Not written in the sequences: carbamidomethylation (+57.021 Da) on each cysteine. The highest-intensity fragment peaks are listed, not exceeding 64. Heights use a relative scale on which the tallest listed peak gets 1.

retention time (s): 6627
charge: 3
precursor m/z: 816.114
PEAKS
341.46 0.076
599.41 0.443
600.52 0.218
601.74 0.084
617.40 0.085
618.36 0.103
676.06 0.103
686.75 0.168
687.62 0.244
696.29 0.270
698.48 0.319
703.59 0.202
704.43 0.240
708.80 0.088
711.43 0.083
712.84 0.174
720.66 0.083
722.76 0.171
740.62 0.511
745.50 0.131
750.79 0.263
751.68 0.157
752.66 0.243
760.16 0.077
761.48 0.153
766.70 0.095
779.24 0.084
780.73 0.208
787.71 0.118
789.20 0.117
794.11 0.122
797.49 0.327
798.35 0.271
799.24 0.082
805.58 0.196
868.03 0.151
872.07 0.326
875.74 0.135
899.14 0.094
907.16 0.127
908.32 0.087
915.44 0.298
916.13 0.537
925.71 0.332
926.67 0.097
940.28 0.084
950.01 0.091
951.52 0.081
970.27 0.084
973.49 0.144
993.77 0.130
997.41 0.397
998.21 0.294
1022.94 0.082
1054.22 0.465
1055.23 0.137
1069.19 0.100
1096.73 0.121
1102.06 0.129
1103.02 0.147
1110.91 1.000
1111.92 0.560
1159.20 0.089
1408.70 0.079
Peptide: IIINYSLEQPSQLQVVPQNLK plus a sodium ion in place of a proton (+21.982 Da), site not determined (90%)
Source protein: Zinc finger E-box-binding homeobox 1 (ZEB1, P37275) | Protein positions: 473-493 | Observed mass: 2445.320 Da
Identified fragments:
  1110.91 y19^2
  1054.22 y18^2
  599.41 y5
  997.41 y17^2
  925.71 y8
  797.49 y7
  872.07 y15^2
  698.48 y6
  915.44 y16^2 or b16-H2O^2
  752.66 b13-H2O^2
  704.43 b6
  600.52 y5 M+1
  761.48 b13^2
  1096.73 b9
  676.06 y12^2
  926.67 y8 M+1
  617.40 b5
  951.52 b8-NH3
  1408.70 b12

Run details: Species sampled: Homo sapiens. Experimental condition: strain: CAL-51; material: cell lysate immunoprecipitate; health: breast carcinoma; treatment: control IgG; extract: SDS-PAGE gel band above 170 kDa. The proteins underwent trypsin digestion. Instrument used: LTQ Orbitrap Elite. Fragment masses are of low resolution, good to about 0.5 m/z.